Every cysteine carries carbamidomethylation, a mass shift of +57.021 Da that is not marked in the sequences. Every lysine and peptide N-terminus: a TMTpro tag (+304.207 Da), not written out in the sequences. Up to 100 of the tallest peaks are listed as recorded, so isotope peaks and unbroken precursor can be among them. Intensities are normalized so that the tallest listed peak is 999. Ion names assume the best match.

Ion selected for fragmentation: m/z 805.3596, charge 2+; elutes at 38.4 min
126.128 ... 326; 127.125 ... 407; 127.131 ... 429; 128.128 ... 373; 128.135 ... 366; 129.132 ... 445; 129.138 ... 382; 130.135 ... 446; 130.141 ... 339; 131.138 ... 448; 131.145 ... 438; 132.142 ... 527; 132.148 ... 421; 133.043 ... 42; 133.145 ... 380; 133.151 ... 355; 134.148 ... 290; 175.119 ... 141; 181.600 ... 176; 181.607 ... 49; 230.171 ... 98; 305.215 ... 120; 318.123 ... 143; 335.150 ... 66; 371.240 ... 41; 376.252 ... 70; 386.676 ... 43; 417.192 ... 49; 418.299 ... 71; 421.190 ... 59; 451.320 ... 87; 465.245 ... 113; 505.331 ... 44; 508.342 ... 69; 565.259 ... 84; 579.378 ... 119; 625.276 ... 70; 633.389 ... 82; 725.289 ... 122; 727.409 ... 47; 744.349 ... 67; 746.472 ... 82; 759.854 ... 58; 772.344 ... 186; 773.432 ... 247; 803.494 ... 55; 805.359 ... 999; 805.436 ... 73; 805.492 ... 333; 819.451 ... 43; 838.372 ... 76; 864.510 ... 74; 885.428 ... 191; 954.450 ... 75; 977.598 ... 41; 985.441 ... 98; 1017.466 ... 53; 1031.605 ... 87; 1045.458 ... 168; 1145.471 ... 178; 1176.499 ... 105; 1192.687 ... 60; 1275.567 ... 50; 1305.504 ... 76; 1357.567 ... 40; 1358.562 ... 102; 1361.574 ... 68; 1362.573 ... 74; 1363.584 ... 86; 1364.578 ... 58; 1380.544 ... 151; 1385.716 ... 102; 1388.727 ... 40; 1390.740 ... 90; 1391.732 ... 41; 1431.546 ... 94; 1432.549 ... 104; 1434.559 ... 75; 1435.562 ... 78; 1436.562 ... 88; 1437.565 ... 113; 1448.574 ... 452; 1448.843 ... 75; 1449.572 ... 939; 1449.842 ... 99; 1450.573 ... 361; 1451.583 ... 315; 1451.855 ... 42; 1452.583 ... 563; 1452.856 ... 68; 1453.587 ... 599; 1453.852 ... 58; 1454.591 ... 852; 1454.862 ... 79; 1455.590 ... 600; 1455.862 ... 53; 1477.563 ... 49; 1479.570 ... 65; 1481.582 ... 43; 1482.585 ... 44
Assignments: 175.119 y1, 335.150 y2, 565.259 y4, 725.289 y5, 838.372 y6, 985.441 y7, 1145.471 y8, 465.245 b1, 625.276 b2, 772.344 b3, 885.428 b4, 1045.458 b5, 1176.499 b6, 1275.567 b7, 318.123 y2-NH3, 417.192 y3-NH3, 744.349 a3, 1017.466 a5, 805.359 prec^2, 421.190 int. CFL, 133.043 immonium C(cam), 305.215 intact tag, 126.128 reporter, 127.125 reporter, 127.131 reporter, 128.128 reporter, 128.135 reporter, 129.132 reporter, 129.138 reporter, 130.135 reporter, 130.141 reporter, 131.138 reporter, 131.145 reporter, 132.142 reporter, 132.148 reporter, 133.145 reporter, 133.151 reporter, 134.148 reporter
Proposed peptides:
1. CCFLCMVCR | 0.99
PTMs: only the fixed ones | Chemical formula: C59[13C]7H109N17[15N]2O17S5 | Intensity explained: 51% | Bonds covered: 8 of 8 | Measured neutral mass: 1608.705 Da | Order not shown by the fragments: none

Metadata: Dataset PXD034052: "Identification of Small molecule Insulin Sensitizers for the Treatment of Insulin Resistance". Species sampled: Mus musculus. Recorded for this sample: multiplex: pooled TMTpro-16plex channels of mixed experimental conditions. Enzyme used for proteolysis: trypsin. Instrument: Orbitrap Eclipse, HCD.